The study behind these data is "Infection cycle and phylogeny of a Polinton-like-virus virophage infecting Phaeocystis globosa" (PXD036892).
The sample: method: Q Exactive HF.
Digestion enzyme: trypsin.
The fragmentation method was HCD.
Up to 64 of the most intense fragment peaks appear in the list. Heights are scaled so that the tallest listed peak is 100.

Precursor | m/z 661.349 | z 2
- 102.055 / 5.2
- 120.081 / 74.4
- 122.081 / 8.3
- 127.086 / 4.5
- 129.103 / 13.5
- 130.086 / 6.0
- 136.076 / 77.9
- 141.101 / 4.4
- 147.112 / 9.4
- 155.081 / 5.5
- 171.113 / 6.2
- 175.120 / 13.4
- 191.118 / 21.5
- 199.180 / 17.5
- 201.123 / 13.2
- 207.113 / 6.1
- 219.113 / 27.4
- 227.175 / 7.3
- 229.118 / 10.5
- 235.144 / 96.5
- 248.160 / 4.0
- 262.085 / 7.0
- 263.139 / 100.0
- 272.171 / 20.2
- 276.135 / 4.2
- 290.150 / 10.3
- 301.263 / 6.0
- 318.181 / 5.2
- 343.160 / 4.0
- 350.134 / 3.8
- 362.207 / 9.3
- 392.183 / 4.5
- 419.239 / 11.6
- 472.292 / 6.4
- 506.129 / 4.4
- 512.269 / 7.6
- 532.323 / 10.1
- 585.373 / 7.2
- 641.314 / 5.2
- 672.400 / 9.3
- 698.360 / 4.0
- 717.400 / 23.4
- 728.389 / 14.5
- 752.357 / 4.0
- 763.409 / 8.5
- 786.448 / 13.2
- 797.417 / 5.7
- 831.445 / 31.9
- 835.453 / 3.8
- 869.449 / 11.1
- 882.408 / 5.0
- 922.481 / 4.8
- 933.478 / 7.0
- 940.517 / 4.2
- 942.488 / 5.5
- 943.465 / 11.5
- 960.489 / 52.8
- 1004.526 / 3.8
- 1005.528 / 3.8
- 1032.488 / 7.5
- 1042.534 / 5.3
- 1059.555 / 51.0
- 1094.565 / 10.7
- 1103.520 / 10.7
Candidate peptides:
* LGFAM(ox)NSLTVPR, probability 99%
Modified residues: oxidation on M5 | Elemental formula: C58H96N16O17S | Intensity explained: 18% | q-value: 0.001 | Measured neutral mass: 1320.683 Da
Fragment annotation: 120.081 [F immonium] | 272.171 [y_2+] | 175.120 [y_1+] | 786.448 [y_7+] | 672.400 [y_6+] | 585.373 [y_5+] | 933.478 [y_8+] | 472.292 [y_4+] | 171.113 [b_2+] | 318.181 [b_3+] | 940.517 [y_9-CH4SO+] | 1005.528 [y_9+ isotope] | 1004.526 [y_9+]